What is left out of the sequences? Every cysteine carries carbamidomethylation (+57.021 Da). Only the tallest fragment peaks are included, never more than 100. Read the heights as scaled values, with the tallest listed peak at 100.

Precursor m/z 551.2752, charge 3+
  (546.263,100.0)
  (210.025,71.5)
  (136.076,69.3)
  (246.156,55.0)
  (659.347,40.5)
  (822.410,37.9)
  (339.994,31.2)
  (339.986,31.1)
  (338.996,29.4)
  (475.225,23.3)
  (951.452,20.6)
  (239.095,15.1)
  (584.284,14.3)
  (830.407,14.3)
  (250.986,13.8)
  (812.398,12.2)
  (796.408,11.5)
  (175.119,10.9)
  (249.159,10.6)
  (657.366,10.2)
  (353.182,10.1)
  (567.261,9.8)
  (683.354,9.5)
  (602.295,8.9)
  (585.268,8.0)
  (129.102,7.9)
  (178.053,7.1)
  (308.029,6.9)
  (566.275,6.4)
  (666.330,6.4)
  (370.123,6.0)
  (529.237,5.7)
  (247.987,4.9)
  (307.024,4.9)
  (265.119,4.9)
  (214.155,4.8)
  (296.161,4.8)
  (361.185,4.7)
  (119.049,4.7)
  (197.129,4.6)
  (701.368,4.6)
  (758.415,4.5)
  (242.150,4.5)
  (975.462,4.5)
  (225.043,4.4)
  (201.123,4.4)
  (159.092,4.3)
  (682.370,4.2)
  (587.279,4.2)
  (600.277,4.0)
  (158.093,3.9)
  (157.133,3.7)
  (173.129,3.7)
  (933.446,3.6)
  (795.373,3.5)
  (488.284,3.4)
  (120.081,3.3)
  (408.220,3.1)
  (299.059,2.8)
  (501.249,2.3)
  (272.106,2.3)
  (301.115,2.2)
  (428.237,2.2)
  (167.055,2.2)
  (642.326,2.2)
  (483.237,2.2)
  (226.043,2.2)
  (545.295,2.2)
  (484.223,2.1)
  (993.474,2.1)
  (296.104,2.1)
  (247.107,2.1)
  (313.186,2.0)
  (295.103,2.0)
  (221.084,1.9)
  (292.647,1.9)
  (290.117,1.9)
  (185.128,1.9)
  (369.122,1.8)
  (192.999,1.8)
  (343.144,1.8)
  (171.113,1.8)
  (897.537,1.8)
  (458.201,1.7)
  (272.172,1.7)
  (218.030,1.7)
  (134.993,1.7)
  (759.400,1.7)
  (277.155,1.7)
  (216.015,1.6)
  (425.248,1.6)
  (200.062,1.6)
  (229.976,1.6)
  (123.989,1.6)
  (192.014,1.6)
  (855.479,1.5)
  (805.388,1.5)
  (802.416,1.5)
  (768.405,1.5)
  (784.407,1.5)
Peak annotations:
ion	m/z
imm Y	136.08
int LA-CO	157.13
y1-NH3	158.09
int TV-CO	173.13
y1	175.12
int LA	185.13
int TV	201.12
a2	214.16
b2	242.15
y2	246.16
int YI-CO	249.16
y5-NH3++	265.12
int GMT-H2O	272.11
int YI	277.16
int GMT	290.12
b3-NH3	296.16
int AND	301.12
b3	313.19
b4-NH3	353.18
y3	361.19
y4-NH3	458.20
y4	475.23
b5-H2O	483.24
b5-NH3	484.22
b5	501.25
y5-NH3	529.24
y5	546.26
b6-H2O	584.28
b6-NH3	585.27
b6	602.30
y6-NH3	642.33
y6	659.35
b7-H2O	683.35
b7	701.37
a8	802.42
y7-NH3	805.39
b8-H2O	812.40
y7	822.41
b8	830.41
y8-H2O	933.45
y8	951.45
b9-H2O	975.46
b9	993.47
ID: QLAGMTVEYIANDAR
Assignment confidence: 0.99
Modifications: none
Error: +0.1 ppm
Cleavages seen: 12 of 14
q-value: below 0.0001
Protein match: PvdL (pvdL, Q9I157)
Residues: 2090-2104
Protein's organism: Pseudomonas aeruginosa

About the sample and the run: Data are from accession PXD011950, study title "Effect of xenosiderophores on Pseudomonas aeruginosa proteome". Organism of origin: Pseudomonas aeruginosa PAO1. Cells lysed by sonication; protein precipitated with ammonium acetate in methanol, reduced, alkylated and digested with trypsin; nanoLC-MS/MS on an EASY-nLC 1000 with a Q Exactive Plus, label-free shotgun proteomics. Experimental condition: strain: PAO1; material: cell lysate; medium: iron-starvation medium. The peptides result from digestion with trypsin.